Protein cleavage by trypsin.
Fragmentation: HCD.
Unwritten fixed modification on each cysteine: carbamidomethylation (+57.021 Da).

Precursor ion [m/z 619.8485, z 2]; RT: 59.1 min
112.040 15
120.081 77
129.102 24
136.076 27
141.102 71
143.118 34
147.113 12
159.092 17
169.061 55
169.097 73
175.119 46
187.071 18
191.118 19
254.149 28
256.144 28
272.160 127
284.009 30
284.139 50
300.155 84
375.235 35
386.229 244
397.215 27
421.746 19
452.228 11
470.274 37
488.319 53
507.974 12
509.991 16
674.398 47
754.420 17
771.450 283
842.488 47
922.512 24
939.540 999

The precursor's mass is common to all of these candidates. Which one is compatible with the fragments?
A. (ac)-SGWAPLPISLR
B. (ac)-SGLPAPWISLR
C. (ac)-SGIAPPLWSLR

It is B, (ac)-SGLPAPWISLR.

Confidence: 99%
Labelled peaks: {"175.119": "y1+", "375.235": "y3+", "488.319": "y4+", "674.398": "y5+", "771.450": "y6+", "386.229": "y6++", "842.488": "y7+", "421.746": "y7++", "939.540": "y8+", "470.274": "y8++", "187.071": "b2+", "300.155": "b3+", "754.420": "y6-NH3+", "922.512": "y8-NH3+", "169.061": "b2-H2O+", "272.160": "a3+", "141.102": "internal-PA-CO", "169.097": "internal-PA", "256.144": "internal-PW-CO", "284.139": "internal-PW", "452.228": "internal-PAPW", "159.092": "imm W"}